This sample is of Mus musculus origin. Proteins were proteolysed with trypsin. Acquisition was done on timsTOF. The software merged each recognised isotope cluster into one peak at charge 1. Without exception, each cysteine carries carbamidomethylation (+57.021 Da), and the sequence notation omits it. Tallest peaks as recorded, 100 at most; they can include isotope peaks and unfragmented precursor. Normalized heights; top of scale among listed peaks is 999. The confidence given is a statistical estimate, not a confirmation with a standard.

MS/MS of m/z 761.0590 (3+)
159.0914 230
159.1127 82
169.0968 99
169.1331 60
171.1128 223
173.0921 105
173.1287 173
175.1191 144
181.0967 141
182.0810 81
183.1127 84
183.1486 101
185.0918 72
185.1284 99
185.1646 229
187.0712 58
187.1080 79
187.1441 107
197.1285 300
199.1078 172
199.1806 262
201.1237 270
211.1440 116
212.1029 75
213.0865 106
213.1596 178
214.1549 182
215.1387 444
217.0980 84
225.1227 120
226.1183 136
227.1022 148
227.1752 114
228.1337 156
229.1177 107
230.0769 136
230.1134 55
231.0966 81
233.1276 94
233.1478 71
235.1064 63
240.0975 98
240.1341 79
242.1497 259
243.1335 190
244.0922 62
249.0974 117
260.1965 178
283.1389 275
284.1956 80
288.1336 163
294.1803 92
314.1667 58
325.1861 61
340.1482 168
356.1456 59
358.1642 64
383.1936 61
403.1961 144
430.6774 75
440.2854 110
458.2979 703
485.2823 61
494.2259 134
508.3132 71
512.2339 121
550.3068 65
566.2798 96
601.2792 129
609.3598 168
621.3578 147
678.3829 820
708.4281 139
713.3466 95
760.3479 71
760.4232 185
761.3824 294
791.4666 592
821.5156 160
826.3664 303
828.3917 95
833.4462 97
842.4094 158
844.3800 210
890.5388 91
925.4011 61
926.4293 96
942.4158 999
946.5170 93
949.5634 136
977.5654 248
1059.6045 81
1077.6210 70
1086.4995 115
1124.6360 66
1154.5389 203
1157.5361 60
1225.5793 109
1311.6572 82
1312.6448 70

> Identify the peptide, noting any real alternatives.
ELDATANELEAFSVLGYPTLK
Estimated confidence: 99%

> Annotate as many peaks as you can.
215.1387 a2, 225.1227 b2-H2O, 243.1335 b2, 260.1965 y2, 340.1482 b3-H2O, 358.1642 b3, 440.2854 y4-H2O, 458.2979 y4, 512.2339 b5-H2O, 601.2792 b6, 621.3578 y5, 678.3829 y6, 791.4666 y7, 826.3664 b8-H2O, 844.3800 b8, 890.5388 y8, 977.5654 y9, 1086.4995 b10, 1124.6360 y10, 1157.5361 b11

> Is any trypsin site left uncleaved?
The peptide contains none.

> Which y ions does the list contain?
y2, y4, y5, y6, y7, y8, y9 and y10.